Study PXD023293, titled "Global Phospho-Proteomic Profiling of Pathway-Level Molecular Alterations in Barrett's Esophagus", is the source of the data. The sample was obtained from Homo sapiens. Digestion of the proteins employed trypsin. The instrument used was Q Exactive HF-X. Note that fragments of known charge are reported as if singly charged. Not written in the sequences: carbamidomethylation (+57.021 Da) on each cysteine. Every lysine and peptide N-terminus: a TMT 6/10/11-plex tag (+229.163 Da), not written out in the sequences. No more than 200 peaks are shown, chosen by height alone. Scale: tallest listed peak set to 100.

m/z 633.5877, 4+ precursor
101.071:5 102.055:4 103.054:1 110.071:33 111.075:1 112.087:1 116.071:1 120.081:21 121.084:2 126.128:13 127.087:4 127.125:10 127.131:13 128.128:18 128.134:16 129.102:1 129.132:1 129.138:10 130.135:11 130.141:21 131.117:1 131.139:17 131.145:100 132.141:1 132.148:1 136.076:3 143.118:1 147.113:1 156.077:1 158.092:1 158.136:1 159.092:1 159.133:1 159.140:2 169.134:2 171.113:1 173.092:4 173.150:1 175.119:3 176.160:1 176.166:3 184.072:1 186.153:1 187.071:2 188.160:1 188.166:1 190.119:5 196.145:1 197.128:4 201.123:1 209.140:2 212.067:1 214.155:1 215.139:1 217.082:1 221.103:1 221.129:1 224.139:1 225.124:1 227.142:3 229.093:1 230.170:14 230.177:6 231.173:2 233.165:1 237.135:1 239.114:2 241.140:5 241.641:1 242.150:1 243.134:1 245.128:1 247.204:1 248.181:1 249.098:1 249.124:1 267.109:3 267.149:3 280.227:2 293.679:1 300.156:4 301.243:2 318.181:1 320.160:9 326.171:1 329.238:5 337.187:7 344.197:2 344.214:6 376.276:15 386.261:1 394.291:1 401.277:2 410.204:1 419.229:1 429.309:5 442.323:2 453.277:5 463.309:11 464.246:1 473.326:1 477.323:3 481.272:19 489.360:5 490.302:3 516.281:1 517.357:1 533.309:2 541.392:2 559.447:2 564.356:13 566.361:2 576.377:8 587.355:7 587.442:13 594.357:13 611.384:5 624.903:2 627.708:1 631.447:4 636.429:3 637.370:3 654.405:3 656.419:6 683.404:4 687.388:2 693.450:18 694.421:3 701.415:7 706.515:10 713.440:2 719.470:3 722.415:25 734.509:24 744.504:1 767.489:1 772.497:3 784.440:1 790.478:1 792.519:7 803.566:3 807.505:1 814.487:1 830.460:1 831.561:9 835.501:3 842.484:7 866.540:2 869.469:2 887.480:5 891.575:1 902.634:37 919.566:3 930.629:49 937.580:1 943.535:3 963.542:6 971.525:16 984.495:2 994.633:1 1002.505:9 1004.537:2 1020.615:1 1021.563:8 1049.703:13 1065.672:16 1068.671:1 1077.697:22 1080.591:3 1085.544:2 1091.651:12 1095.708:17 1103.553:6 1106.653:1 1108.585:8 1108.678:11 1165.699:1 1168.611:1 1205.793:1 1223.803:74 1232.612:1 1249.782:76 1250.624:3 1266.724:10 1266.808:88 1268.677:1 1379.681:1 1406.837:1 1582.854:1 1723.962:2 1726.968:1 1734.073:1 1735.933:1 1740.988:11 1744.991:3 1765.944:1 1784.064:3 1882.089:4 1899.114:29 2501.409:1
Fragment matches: y1 +K 376.276; y2 +S 463.309; y3 +T 564.356; y4 +H 701.415; y5 +E 830.460; y6 +G 887.480; y7 +N[Deamidated] 1002.505; y8 +T 1103.553; y9 +F 1250.624; b1 +N 344.214; b2 +H 481.272; b2++ 241.140; b3 +L 594.357; b4 +Q 722.415; b5 +L 835.501; b7 +EG 1021.563; b15++ 984.495; y4-H2O 683.404; y6-H2O 869.469; y8-H2O 1085.544; y9-H2O 1232.612; y10-H2O 1379.681; b2-NH3 464.246; b7-NH3 1004.537; a2 453.277; a3 566.361; a4 694.421; a5 807.505; int LEG 300.156; int GLF 318.181; immonium Q 101.071; immonium E 102.055; immonium H 110.071; immonium F 120.081; intact tag 230.170; reporter 126.128; reporter 127.125; reporter 127.131; reporter 128.128; reporter 128.134; reporter 129.132; reporter 129.138; reporter 130.135; reporter 130.141; reporter 131.139; reporter 131.145; immonium H 13C 111.075; immonium F 13C 121.084; reporter 13C 132.141; reporter 13C 132.148; intact tag 13C 231.173; b2++ 13C 241.641
Proposed peptide: NHLQLEGLFFTN[Deamidated]GEHTSK (secure, 99%)
PTMs: deamidation on N12
Formula: C108[13C]8H177N27[15N]2O34
Intensity explained: 38%
From protein: Apolipoprotein B-100 (APOB, P04114)
Position in protein: 3569-3586
Neutral mass: 2530.322 Da
Order not shown by the fragments: E6-G7, L8-F9